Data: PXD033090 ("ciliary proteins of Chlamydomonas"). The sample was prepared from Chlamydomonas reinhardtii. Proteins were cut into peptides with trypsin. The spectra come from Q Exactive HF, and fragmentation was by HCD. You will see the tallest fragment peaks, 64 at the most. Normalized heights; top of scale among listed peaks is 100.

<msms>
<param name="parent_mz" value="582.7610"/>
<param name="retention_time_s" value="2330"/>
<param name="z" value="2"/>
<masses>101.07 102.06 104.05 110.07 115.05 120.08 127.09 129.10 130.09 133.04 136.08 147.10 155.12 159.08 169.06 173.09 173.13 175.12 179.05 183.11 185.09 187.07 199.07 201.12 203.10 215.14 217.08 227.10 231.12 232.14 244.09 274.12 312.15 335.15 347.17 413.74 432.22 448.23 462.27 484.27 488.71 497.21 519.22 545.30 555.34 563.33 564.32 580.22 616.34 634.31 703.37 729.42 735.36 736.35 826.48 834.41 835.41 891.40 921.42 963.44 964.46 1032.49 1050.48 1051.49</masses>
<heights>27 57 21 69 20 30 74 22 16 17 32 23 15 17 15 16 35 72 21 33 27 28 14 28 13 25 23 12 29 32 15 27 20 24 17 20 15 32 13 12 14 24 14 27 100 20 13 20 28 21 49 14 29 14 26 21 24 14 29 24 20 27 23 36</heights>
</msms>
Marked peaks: y(1) (175.12) | y(2) (335.15) | y(3) (448.23) | y(4) (634.31) | y(5) (735.36) | y(7) (921.42) | y(8) (1050.48) | b(2) (115.05) | b(3) (244.09) | imm(E) (102.06) | imm(C(cam)) (133.04)
Call: GGEGETWLC[Carbamidomethyl]R (0.99)
Elemental formula: C48H73N15O17S
Calculated mass: 1163.5030 Da
Precursor mass error: +3.9 ppm
Matched intensity: 20%
Cleavages seen: 7 of 9
Taxon: Chlamydomonas reinhardtii
Residues the ladder does not order: G4-E5